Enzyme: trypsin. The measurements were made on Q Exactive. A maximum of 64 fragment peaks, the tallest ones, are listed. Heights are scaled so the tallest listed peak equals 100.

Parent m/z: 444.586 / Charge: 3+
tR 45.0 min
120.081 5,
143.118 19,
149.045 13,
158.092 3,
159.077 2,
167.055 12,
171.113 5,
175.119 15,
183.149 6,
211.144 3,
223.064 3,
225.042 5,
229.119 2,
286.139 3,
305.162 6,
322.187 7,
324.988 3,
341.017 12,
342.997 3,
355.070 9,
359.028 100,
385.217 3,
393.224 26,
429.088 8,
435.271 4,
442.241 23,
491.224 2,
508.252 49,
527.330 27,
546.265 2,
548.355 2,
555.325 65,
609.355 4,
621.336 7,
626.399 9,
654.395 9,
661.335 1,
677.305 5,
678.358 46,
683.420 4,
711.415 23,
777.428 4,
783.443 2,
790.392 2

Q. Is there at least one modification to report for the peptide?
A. Nope.

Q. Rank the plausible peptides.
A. RVEGLVGIDAFR, 99%

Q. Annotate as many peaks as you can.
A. 120.081 [b2-NH3 2+], 143.118 [int(GL-CO)], 158.092 [y1-NH3], 171.113 [int(GL)], 175.119 [y1], 229.119 [int(VE)], 286.139 [int(VEG)], 305.162 [y2-NH3], 322.187 [y2], 385.217 [b3], 393.224 [y3], 442.241 [b4], 491.224 [y4-NH3], 508.252 [y4], 527.330 [a5], 555.325 [b5], 621.336 [y5], 626.399 [a6], 654.395 [b6], 661.335 [y6-NH3], 678.358 [y6], 683.420 [a7], 711.415 [b7], 777.428 [y7]